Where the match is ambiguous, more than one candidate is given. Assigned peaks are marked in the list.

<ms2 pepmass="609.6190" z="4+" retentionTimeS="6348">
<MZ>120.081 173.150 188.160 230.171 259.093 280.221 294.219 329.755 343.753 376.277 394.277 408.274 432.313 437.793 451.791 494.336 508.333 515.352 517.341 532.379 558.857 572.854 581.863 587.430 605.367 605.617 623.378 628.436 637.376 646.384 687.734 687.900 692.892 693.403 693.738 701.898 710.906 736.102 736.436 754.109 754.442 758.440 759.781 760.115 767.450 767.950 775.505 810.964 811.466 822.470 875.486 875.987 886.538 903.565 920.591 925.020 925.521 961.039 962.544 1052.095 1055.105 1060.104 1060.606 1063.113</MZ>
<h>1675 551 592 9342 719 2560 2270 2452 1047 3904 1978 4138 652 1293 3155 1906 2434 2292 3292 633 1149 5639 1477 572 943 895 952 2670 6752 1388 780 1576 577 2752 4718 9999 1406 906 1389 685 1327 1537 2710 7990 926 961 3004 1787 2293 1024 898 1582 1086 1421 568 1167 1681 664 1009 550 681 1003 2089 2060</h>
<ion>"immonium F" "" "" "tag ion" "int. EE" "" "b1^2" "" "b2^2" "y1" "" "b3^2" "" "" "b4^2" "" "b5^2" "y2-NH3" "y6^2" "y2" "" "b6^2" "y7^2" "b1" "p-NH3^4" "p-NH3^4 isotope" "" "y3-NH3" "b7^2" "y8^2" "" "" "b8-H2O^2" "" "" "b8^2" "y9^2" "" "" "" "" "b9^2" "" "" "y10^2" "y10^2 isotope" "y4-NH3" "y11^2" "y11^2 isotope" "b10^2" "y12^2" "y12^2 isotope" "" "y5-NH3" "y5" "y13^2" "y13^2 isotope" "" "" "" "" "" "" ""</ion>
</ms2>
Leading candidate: [TMT6plex]-K[TMT6plex]VESLEEEIQFLRK[TMT6plex]
P(correct): 99%
Runners-up: nothing close
Chemical formula: C102[13C]12H190N23[15N]3O31
Calculated mass: 2434.4404 Da
Precursor mass error: +2.7 ppm
Intensity explained: 64%
Protein: Glial fibrillary acidic protein (Gfap, P03995)
Position in protein: 186-199
Protein's organism: Mus musculus
Stretches of unproven order: F11-L12

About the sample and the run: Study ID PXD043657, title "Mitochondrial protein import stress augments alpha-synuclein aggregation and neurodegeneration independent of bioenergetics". Sample source (organism): Mus musculus. Cleavage enzyme: trypsin. Spectra were acquired on Orbitrap Fusion Lumos.